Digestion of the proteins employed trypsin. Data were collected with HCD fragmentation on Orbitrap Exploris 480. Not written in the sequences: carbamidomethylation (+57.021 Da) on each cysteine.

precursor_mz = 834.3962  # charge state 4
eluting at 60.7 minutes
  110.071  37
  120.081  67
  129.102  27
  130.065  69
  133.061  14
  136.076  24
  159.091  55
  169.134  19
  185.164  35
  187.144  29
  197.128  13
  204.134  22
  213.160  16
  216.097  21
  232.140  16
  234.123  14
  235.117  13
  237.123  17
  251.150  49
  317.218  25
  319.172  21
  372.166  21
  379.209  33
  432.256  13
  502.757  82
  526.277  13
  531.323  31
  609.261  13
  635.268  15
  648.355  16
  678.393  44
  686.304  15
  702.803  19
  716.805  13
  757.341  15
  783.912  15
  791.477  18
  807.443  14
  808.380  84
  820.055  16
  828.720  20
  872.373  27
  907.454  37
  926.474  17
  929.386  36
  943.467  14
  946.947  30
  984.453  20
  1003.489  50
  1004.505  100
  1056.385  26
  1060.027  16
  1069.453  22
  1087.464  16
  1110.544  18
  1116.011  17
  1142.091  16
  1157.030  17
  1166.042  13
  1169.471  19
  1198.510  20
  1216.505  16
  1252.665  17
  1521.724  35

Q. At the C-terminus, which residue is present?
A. Lysine, symbol K.

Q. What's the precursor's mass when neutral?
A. 3333.556 Da, from (m/z − 1.00728) × 4.

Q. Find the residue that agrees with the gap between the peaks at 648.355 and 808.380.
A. Here the gap is 160.025, a match for cysteine (C) with carbamidomethylation with its residue mass of 160.031.

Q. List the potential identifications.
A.
1) LHQFCADGWTILFSHPGDFTPVCTTELGK [0.99]

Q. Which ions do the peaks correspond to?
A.
m/z 204.134: y2 +GK
m/z 317.218: y3 +L
m/z 648.355: y6 +TTE
m/z 808.380: y7 +C
m/z 907.454: y8 +V
m/z 1004.505: y9 +P
m/z 502.757: y9++
m/z 1521.724: y14
m/z 946.947: y17++ +FSH
m/z 1003.489: y18++ +L
m/z 1060.027: y19++ +I
m/z 1110.544: y20++ +T
m/z 251.150: b2 +LH
m/z 379.209: b3 +Q
m/z 526.277: b4 +F
m/z 686.304: b5 +C
m/z 757.341: b6 +A
m/z 872.373: b7 +D
m/z 929.386: b8 +G
m/z 1216.505: b10 +WT
m/z 984.453: b17++
m/z 1166.042: b20++ +DFT
m/z 129.102: y1-H2O
m/z 1198.510: b10-H2O
m/z 1157.030: b20-H2O++
m/z 169.134: int. PV-CO
m/z 197.128: int. PV
m/z 235.117: int. HP
m/z 372.166: int. FSH
m/z 110.071: Imm-H
m/z 120.081: Imm-F
m/z 159.091: Imm-W

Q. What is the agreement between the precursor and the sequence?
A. A theoretical m/z of 834.3970 puts the error at -0.9 ppm.

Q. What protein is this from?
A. Peroxiredoxin (LOC100820616, I1KRJ7, Glycine max), residues 24 to 52; it is shared, with other genes numbering 2.

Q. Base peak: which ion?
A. m/z 1004.505 = y9; the last 9 residues (PVCTTELGK), charge 1+.

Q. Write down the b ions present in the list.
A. b2, b3, b4, b5, b6, b7, b8, b10, b17 and b20.